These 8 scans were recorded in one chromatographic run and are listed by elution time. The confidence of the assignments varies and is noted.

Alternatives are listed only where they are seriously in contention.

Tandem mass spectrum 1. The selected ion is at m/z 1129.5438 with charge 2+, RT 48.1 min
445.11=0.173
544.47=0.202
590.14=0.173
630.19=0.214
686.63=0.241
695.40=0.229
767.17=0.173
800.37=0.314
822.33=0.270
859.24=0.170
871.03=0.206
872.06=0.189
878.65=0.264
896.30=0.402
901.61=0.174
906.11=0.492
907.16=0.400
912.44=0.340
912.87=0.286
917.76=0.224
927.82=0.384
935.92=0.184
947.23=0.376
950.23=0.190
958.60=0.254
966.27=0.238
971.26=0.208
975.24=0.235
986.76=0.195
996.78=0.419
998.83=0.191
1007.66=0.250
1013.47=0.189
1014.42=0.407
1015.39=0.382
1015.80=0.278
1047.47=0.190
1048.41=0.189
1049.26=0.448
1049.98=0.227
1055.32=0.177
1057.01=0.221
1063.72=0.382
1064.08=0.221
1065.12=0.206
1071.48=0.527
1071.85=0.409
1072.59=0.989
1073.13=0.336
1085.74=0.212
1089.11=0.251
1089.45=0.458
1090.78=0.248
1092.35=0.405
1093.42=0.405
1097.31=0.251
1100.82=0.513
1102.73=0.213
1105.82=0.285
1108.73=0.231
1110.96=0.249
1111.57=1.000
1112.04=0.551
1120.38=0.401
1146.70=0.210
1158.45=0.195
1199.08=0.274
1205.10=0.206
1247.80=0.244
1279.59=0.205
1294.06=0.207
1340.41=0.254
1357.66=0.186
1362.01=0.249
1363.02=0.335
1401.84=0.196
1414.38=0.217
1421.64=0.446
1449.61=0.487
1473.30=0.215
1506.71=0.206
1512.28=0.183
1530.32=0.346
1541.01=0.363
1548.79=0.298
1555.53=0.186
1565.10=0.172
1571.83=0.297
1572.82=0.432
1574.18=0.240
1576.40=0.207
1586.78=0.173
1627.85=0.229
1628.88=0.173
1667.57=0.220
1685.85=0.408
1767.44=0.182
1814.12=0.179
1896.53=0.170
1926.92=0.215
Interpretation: DATEVNHEDFNEGIIQ[Deamidated]VQAK, probability 40%; else DATEVNHEDFN[Deamidated]EGIIQVQAK, probability 10%; else DATEVNHEDFNEGIIQVQ[Deamidated]AK, probability 10%; else anything else, probability 40%
These differ only in where the modification sits.
Precursor neutral mass: 2257.073 Da
Ion assignments for the first candidate:
* 445.11 = y4
* 630.19 = b6
* 767.17 = b7
* 800.37 = y7
* 896.30 = b8
* 1100.82 = y10
* 1120.38 = parent-H2O 2+
* 1158.45 = b10
* 1247.80 = y11
* 1363.02 = y12
* 1571.83 = b14

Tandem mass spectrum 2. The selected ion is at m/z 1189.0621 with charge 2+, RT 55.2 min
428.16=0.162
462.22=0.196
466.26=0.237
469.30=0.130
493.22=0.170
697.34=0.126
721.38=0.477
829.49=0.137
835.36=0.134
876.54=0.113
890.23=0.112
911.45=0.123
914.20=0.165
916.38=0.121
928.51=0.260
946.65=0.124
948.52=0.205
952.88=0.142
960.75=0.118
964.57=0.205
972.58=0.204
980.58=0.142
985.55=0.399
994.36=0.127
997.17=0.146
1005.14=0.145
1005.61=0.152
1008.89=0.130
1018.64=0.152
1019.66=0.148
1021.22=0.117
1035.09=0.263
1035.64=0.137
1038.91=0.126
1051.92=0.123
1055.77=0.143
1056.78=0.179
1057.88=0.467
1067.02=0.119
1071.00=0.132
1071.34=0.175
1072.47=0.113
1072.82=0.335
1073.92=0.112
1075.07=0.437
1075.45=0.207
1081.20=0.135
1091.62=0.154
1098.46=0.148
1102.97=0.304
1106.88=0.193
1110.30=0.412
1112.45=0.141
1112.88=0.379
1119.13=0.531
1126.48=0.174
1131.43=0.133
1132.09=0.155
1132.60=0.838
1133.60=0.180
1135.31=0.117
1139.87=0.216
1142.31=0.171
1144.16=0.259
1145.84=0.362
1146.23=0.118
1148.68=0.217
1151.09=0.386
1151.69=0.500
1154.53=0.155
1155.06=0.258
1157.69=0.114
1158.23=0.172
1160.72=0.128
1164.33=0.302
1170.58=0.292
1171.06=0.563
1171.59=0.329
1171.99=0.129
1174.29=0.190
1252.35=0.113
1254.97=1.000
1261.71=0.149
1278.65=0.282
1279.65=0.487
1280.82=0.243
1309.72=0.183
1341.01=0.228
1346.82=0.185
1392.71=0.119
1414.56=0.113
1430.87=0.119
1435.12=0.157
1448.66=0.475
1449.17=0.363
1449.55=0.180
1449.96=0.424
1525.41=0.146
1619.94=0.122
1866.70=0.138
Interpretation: LDDEAVDGLGIGGTVENSGDVESK via the M+1 peak, probability 45%; else IDDEAVDGLGIGGTVENSGDVESK via the M+1 peak, probability 45%
I/L variants: identical fragment masses.
Precursor neutral mass: 2376.110 Da (M+1 peak)
Ion assignments for the first candidate:
* 462.22 = y4
* 721.38 = y7
* 835.36 = y8
* 928.51 = b9
* 964.57 = y9
* 985.55 = b10
* 1098.46 = b11
* 1132.09 = y23 2+
* 1278.65 = y13
* 1448.66 = y15

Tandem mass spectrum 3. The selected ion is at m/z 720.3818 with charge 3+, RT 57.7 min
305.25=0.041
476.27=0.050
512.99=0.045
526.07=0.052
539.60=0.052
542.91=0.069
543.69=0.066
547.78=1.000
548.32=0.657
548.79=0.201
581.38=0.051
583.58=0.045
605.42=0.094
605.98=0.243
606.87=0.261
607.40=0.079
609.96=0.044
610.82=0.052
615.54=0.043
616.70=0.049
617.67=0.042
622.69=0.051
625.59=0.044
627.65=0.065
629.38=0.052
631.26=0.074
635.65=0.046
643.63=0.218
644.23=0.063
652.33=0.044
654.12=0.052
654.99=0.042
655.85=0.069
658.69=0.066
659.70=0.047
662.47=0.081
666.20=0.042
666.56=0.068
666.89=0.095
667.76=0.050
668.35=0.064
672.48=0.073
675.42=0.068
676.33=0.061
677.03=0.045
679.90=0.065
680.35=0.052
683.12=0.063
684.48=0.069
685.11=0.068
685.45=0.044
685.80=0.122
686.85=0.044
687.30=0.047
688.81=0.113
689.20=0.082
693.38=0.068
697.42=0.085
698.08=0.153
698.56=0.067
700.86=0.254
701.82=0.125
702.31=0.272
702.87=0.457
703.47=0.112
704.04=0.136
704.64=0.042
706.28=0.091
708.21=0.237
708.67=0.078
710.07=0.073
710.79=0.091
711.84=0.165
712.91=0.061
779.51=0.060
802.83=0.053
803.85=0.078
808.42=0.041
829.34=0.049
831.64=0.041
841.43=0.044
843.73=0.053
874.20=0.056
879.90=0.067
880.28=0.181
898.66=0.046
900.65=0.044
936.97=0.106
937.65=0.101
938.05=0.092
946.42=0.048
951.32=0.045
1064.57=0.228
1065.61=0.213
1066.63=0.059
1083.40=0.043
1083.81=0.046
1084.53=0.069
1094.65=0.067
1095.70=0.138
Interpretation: GVEPPAEEAALPPPPTSVPFR via the M+1 peak, probability 99%
Chemical formula: C99H152N24O30 | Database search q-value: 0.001 | Precursor neutral mass: 2158.124 Da (M+1 peak) | Order not fixed by the main ion series: G1-E3, P4-E7, E8-L11, S17-R21
Ion assignments:
* 547.78 = y10 2+
* 605.42 = y5
* 680.35 = b7
* 706.28 = y6
* 880.28 = b9 or y17-NH3 2+
* 900.65 = y8
* 936.97 = y18 2+
* 1064.57 = b11
* 1094.65 = y10

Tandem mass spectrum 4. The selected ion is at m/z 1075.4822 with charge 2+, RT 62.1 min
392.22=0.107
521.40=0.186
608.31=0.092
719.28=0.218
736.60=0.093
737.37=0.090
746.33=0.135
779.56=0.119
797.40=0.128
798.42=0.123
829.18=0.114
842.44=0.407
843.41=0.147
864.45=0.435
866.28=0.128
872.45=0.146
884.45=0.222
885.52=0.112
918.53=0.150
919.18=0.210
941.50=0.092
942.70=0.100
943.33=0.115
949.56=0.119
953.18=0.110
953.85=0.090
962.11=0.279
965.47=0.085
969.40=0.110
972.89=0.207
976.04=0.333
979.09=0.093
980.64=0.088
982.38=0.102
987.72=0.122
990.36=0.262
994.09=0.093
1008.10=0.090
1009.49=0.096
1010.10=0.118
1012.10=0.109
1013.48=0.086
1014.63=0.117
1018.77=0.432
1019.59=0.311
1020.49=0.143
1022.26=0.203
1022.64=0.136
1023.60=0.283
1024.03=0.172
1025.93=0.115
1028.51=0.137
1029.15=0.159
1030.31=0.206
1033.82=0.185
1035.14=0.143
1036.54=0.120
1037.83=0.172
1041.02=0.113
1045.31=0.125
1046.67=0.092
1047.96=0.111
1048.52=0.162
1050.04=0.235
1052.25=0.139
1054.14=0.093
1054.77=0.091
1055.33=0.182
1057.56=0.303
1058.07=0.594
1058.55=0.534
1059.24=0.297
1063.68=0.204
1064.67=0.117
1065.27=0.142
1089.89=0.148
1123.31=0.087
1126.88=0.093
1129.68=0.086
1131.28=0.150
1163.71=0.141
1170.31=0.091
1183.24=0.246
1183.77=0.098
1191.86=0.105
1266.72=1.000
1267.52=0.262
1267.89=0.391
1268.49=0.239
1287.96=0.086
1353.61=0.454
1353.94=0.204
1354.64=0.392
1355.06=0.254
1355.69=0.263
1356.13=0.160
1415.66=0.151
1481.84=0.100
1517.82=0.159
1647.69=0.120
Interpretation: ELDFQ[Deamidated]YSPFSAQQSMQSR, probability 75%; else anything else, probability 25%
Precursor neutral mass: 2148.950 Da
Ion assignments:
* 521.40 = y4
* 608.31 = y5
* 797.40 = b6
* 864.45 = y7
* 866.28 = b7-H2O
* 884.45 = b7
* 885.52 = b7 13C
* 1022.64 = y9
* 1266.72 = y11
* 1267.52 = y11 13C
* 1353.61 = y12

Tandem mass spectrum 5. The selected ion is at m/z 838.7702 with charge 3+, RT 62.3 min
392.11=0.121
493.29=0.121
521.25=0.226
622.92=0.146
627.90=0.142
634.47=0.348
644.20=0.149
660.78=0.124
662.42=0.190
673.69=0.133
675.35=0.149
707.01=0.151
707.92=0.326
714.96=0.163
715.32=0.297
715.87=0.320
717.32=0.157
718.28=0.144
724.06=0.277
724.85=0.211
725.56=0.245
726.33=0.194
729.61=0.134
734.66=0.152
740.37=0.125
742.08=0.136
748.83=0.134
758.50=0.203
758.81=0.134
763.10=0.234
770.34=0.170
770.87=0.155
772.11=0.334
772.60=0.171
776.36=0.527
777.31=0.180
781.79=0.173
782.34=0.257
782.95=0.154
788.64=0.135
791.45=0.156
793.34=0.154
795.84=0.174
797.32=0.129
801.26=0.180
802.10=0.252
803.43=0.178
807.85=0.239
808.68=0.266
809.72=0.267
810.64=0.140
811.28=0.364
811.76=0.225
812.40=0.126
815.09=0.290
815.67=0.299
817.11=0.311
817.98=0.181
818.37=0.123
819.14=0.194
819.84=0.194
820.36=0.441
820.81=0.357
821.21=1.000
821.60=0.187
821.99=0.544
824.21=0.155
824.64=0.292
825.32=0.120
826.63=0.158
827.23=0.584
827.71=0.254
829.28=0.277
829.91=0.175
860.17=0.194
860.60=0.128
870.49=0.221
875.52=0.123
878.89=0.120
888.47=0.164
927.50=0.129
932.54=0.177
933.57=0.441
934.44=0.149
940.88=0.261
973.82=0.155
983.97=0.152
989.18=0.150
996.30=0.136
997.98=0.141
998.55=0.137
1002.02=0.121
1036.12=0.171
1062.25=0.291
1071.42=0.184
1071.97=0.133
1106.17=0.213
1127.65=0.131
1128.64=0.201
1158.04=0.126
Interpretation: LFLFTSKPEATQSMGQ[Deamidated]ILESSAK, probability 45%; else LFLFTSKPEATQ[Deamidated]SMGQILESSAK, probability 35%; else anything else, probability 20%
These differ only in where the modification sits.
Precursor neutral mass: 2513.289 Da
Ion assignments for the first candidate:
* 392.11 = y4
* 521.25 = y5 or b4
* 634.47 = y6
* 820.36 = b15 2+ or b7-NH3
* 933.57 = y9
* 1062.25 = b19 2+ or y20-H2O 2+
* 1127.65 = y21 2+

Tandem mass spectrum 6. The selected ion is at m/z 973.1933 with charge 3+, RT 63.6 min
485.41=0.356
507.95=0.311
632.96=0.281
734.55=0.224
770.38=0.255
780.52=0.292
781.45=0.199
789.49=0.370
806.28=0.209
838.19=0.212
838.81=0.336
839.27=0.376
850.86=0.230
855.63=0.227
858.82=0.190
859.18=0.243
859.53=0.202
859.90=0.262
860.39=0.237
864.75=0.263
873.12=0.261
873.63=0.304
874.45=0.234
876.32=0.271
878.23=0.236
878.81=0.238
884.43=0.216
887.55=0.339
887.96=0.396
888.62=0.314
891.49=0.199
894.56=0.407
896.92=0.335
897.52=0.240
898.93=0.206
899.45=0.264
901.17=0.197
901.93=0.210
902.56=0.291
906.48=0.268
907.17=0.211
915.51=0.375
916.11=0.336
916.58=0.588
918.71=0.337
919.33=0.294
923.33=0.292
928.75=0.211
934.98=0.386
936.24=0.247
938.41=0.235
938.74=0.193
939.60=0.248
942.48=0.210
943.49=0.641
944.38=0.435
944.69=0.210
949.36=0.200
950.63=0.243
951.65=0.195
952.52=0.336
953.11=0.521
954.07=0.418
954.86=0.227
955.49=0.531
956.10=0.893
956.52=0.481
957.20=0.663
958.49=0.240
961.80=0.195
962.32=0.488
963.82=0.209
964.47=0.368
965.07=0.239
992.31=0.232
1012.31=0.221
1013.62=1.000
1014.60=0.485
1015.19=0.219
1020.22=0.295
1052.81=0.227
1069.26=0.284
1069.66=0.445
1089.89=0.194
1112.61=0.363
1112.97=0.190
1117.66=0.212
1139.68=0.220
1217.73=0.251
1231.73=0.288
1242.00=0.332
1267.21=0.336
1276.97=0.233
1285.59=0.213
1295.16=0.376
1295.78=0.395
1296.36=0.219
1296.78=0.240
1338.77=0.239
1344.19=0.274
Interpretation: LTIPVNTVIHPEYVEVVPNEGMPLQK via the M+1 peak, probability 45%; else anything else, probability 55%
Precursor neutral mass: 2916.558 Da (M+1 peak)
Ion assignments:
* 485.41 = y4
* 916.58 = y8
* 952.52 = b17 2+
* 1013.62 = y9
* 1014.60 = y9 13C
* 1089.89 = y19 2+
* 1112.61 = y10
* 1295.16 = y23 2+

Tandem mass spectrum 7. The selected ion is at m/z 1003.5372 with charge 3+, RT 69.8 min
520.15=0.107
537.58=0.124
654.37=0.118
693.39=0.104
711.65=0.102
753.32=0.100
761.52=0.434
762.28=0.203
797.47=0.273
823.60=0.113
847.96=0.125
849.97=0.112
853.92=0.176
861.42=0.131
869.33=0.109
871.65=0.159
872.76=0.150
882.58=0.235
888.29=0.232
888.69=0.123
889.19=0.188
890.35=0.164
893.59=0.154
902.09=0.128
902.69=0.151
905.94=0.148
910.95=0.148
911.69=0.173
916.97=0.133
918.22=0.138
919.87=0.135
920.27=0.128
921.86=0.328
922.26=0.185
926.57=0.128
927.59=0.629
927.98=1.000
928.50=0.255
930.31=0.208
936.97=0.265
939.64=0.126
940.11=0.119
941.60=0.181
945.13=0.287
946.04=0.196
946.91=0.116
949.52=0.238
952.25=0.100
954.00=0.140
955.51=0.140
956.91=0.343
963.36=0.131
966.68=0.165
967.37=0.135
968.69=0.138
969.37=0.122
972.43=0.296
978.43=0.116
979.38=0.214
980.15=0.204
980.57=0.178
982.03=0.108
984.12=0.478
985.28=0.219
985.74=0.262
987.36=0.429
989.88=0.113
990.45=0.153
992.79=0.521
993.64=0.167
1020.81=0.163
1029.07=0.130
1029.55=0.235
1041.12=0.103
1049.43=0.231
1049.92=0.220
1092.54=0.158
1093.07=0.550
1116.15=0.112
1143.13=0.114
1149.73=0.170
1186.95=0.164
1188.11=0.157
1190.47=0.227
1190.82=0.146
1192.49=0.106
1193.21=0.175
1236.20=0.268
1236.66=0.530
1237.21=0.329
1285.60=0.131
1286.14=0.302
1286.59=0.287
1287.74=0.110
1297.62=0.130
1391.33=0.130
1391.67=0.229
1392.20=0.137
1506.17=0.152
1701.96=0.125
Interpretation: LNPLVSSLSLYDIANTPGVAADVGHIN[Deamidated]TR, probability 65%; else anything else, probability 35%
Precursor neutral mass: 3007.590 Da
Ion assignments:
* 693.39 = b7-H2O
* 797.47 = y7 or y16 2+
* 853.92 = y17 2+
* 893.59 = b9-H2O
* 911.69 = y18 2+ or b9
* 927.98 = y27 3+
* 984.12 = y19-H2O 2+
* 992.79 = y19 2+
* 1049.43 = y20 2+ or b21 2+
* 1093.07 = y21 2+
* 1149.73 = y22 2+
* 1193.21 = y23 2+
* 1236.66 = y24 2+
* 1286.14 = y25 2+
* 1391.33 = y27 2+
* 1701.96 = b16

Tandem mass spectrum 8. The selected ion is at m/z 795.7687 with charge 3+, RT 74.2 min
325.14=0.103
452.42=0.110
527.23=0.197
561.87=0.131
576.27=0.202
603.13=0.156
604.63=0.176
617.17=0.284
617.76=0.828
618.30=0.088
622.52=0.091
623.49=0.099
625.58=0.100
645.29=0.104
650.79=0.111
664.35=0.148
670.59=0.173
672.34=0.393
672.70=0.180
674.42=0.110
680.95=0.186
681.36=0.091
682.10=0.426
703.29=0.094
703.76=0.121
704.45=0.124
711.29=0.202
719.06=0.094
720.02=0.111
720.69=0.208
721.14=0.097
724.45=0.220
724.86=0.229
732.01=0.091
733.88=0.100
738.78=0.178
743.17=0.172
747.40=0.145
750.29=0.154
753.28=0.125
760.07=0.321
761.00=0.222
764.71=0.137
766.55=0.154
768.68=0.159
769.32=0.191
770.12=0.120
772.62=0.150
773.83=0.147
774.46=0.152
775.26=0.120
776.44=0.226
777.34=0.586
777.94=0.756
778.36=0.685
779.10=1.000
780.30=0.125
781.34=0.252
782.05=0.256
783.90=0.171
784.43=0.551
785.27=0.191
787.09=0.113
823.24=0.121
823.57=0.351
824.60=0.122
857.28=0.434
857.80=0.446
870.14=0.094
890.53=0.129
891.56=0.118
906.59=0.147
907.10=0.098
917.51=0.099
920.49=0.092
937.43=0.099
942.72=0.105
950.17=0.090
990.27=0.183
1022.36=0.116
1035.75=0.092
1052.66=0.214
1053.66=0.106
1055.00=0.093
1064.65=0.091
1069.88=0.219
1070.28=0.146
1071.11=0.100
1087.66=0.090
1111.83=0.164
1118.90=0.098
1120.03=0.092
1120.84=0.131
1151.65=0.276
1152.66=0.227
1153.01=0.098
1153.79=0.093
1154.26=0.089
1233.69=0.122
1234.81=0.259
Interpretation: WAMLAVPGILVPEALGYGNWVK via the M+1 peak, probability 50%; else WAMLAVPGILVPEALGYGN[Deamidated]WVK, probability 25%; else anything else, probability 25%
The 1 Da shift has two readings: isotope or deamidation.
Precursor neutral mass: 2384.284 Da (M+1 peak)
Ion assignments for the first candidate:
* 617.76 = y11 2+
* 672.34 = b6
* 766.55 = y6
* 769.32 = b7
* 823.57 = y7
* 824.60 = y7 13C
* 857.28 = y16 2+
* 906.59 = y17 2+
* 1052.66 = b10
* 1053.66 = b10 13C
* 1070.28 = b20 2+
* 1151.65 = b11
* 1152.66 = b11 13C
* 1233.69 = y11

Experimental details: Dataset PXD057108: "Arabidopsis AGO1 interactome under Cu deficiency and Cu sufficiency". The analysed material came from Arabidopsis thaliana. The study searches for proteins interacting with ARGONAUTE 1 (AGO1) in Arabidopsis seedlings grown under copper deficiency or copper sufficiency. Twin-Strep-tagged AGO1 complexes from independent transgenic lines were affinity purified and identified by tandem MS, with a TST-GFP line as a control for nonspecific binding. Sample conditions: strain: Col-0; material: seedlings; time: 12 days growth; extract: Strep-Tactin affinity purification of TST-AGO1 complexes. Proteolytic enzyme: trypsin. The measurements used Orbitrap Fusion as the mass spectrometer and CID for fragmentation. Fragment tolerance: 0.5 m/z.